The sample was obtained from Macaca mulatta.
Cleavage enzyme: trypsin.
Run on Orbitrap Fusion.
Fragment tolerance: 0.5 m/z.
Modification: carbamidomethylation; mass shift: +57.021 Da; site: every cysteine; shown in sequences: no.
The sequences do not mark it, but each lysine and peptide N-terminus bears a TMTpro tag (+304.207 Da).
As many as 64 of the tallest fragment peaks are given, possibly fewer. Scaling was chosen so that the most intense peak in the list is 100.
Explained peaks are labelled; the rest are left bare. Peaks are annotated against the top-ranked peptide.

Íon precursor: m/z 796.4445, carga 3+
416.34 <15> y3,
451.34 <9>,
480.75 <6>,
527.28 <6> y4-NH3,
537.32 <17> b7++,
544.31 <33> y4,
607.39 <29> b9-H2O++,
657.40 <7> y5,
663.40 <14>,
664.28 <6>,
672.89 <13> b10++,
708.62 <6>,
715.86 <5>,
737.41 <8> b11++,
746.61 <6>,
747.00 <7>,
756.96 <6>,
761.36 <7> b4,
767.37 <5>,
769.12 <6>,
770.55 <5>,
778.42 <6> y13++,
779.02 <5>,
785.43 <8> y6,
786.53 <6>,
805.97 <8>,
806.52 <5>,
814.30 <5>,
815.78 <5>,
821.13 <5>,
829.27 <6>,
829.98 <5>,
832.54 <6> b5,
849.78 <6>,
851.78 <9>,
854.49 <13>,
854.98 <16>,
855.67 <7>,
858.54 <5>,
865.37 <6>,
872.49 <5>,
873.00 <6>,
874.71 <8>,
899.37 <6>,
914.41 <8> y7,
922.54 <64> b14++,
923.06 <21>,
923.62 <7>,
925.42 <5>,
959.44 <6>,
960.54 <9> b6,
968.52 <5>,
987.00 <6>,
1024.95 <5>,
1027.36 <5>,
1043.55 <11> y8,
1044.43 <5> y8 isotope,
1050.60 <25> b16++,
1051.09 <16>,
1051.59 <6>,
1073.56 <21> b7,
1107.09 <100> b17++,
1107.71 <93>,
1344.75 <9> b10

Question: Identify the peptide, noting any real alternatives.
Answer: SQIQAQISALEEQLQQIR (prob. 0.99)

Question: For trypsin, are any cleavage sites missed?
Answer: No site was missed.